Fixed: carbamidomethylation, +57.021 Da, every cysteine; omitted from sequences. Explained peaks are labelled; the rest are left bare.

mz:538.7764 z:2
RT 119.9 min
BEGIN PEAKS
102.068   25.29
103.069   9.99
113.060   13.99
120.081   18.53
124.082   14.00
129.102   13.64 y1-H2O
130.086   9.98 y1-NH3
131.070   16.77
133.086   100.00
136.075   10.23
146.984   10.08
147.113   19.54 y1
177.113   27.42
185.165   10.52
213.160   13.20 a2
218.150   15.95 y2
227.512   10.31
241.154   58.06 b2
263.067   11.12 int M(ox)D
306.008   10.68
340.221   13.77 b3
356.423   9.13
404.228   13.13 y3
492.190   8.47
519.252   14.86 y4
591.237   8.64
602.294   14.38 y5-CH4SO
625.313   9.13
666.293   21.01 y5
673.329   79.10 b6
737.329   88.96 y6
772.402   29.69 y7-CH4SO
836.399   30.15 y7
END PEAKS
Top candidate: (fo)-VLVAM(ox)DWAK
Reliability: probable, 85%
Could also be: none of these, unlikely, 15%
Chemical formula: C49H77N11O14S | Monoisotopic mass: 1075.5372 Da | Precursor mass error: +1.0 ppm | Share of listed intensity explained: 59%

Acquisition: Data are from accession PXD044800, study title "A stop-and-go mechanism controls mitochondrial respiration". This sample is of Saccharomyces cerevisiae origin. Sample details: material: mitochondria. Proteins were proteolysed with trypsin. Acquisition instrument: Orbitrap Exploris 480.